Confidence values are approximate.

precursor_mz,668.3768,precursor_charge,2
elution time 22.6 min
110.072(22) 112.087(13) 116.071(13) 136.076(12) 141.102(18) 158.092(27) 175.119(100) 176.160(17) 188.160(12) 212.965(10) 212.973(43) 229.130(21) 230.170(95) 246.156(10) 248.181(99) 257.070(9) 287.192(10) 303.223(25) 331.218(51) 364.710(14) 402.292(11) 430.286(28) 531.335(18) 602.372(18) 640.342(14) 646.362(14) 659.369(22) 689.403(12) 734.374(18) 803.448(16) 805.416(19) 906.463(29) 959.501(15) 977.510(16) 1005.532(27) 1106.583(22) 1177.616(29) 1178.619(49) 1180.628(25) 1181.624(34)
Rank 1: [TMT6plex]-TVTASGGSSLAR (secure, 99%)
Intensity explained: 56%
Backbone bonds with an ion: 9 of 11
Source protein: Phycobiliprotein ApcE (apcE, P28035)
Organism: Synechococcus sp.
Neutral mass: 1334.739 Da
Order not shown by the fragments: none
Fragment annotation: 175.119 -> y1, 246.156 -> y2, 734.374 -> y8, 805.416 -> y9, 906.463 -> y10, 1005.532 -> y11, 331.218 -> b1, 430.286 -> b2, 531.335 -> b3, 602.372 -> b4, 689.403 -> b5, 803.448 -> b7, 977.510 -> b9, 158.092 -> y1-NH3, 229.130 -> y2-NH3, 959.501 -> b9-H2O, 303.223 -> a1, 402.292 -> a2, 659.369 -> parent-H2O(2+), 112.087 -> immonium R-NH3, 230.170 -> intact tag

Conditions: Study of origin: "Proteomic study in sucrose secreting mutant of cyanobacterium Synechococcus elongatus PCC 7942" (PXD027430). Organism(s): Synechococcus elongatus PCC 7942 = FACHB-805. Protease: trypsin. MS instrument: Q Exactive HF.